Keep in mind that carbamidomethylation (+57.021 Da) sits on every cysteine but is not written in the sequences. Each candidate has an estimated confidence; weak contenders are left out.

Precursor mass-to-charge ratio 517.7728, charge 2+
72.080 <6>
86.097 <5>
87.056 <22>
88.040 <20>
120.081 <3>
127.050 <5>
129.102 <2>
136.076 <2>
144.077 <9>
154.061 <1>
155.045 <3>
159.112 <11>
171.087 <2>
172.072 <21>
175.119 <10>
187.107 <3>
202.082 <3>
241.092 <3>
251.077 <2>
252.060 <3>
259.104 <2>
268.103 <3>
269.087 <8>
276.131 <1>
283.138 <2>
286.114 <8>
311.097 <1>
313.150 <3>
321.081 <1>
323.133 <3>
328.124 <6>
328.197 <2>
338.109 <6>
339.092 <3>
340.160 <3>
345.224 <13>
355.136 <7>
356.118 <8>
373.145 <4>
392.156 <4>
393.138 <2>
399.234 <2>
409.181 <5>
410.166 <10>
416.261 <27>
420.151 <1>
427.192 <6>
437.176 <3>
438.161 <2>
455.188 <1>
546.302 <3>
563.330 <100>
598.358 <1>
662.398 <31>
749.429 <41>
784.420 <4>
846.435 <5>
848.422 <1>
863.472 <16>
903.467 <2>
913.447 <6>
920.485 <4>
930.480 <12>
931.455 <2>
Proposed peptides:
* NGNSVFAGIR: secure
Calculated mass: 1033.5305 Da
Precursor error: +0.5 ppm
Share of listed intensity explained: 74%
Cleavages seen: 7 of 9
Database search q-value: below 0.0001
From protein: Ubiquitin-protein ligase E3A N-terminal zinc-binding domain-containing protein (SMACR_03295, A0A8S9A3Y0)
Taxon: Sordaria macrospora
Residues the ladder does not order: N1-G2, G8-I9
Peak annotations:
imm. V	72.08
imm. L/I	86.10
a_1	87.06
imm. F	120.08
a_2	144.08
b_2-18	154.06
b_2-17	155.05
internal SV-28	159.11
b_2	172.07
y_1	175.12
internal SV	187.11
internal NS	202.08
internal GNS-18	241.09
internal GNS	259.10
b_3-18	268.10
b_3-17	269.09
b_3	286.11
y_3-17	328.20
y_3	345.22
b_4-18	355.14
b_4-17	356.12
b_4	373.15
y_4-17	399.23
y_4	416.26
b_5-17	455.19
y_5-17	546.30
y_5	563.33
y_6	662.40
y_7	749.43
y_8	863.47
y_9-17	903.47

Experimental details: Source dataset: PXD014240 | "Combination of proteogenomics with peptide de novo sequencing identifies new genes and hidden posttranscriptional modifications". The specimen is from Sordaria macrospora. The sample was digested using trypsin.